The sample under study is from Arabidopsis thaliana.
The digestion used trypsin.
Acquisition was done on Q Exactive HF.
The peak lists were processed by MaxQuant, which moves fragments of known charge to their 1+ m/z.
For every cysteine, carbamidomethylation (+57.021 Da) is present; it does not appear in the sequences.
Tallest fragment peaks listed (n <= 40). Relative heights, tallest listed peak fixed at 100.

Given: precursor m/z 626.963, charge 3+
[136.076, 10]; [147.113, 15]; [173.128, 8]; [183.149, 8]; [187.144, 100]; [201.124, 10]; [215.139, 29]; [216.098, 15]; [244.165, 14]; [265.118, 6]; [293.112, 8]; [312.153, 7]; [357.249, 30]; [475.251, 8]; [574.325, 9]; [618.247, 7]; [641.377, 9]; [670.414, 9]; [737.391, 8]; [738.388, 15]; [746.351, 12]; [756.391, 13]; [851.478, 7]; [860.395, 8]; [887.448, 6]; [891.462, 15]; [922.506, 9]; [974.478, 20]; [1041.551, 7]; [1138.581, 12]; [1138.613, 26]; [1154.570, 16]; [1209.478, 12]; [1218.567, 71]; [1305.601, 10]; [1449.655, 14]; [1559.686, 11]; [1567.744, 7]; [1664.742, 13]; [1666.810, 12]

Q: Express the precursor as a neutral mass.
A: Take the m/z, subtract 1.00728, multiply what remains by 3, and you get 1877.867 Da.

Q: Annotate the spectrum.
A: 147.113 y1+, 173.128 int(LS-CO), 187.144 a2+, 201.124 int(LS), 215.139 b2+, 216.098 int(SQ), 357.249 y3+, 641.377 y5+, 738.388 y6-H2O+, 887.448 y7+, 974.478 y8+, 1154.570 y10-CH4SO+, 1218.567 y10+, 1305.601 y11+, 1449.655 y13+, 1559.686 y14-H2O+, 1664.742 y15+

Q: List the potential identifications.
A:
1) TLSQGSSPM(+15.99)SMDFHPIK (firm)